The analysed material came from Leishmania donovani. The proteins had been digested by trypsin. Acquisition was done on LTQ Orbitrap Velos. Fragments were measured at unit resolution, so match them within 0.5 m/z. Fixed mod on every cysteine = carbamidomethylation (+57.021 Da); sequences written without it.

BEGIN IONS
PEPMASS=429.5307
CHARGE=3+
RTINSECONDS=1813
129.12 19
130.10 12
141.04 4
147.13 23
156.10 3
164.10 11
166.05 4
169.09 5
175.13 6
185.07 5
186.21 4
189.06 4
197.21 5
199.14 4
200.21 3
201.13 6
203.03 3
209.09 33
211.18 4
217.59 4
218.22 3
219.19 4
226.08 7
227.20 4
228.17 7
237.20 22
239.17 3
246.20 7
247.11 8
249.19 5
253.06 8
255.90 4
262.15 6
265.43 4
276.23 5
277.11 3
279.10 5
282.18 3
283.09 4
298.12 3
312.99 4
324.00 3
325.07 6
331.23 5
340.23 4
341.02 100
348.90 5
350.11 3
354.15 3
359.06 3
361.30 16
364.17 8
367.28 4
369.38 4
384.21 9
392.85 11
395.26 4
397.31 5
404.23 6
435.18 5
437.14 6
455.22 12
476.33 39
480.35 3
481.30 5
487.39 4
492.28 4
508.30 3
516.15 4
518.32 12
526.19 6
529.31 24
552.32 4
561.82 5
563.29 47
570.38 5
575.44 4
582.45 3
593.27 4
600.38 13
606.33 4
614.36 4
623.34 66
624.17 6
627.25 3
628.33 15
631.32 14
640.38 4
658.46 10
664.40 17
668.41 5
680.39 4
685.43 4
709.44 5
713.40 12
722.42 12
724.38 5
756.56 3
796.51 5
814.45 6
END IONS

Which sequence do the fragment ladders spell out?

Neutral precursor mass: 1285.570 Da, from m/z 429.5307 at charge 3+.

y ladder from the C-terminus, baseline water + proton = 19.018:
y1 147.13: +128.11 = K/Q
y2 262.15: +115.02 = D
y3 361.30: +99.15 = V
y4 476.33: +115.03 = D
y5 563.29: +86.96 = S
y6 664.40: +101.11 = T
Last y ion to MH+: 622.18 = a stretch of undetermined residues

The b ladder begins at 1.007 (a proton) and is read from the N-terminus:
b2 247.11: +246.10 = a mass that would fit D + M, or F + V, or M(+15.99) + V
b3 384.21: +137.10 = H
b4 455.22: +71.01 = A
b5 552.32: +97.10 = P
b6 623.34: +71.02 = A
b7 724.38: +101.04 = T

These steps get as far as <gap 246.10>HAPATSDVD(K/Q), leaving the gaps open.

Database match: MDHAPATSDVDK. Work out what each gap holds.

- MD: calculated 246.067, observed 246.10
Whole peptide: calculated 1285.561 Da, measured 1285.570.

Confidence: 0.99
Annotated peaks:
m/z 623.34: b6
m/z 563.29: y5
m/z 476.33: y4
m/z 147.13: y1
m/z 129.12: y1-H2O
m/z 664.40: y6
m/z 361.30: y3
m/z 455.22: b4
m/z 384.21: b3
m/z 247.11: b2
m/z 262.15: y2
m/z 624.17: b6 M+1
m/z 724.38: b7
m/z 552.32: b5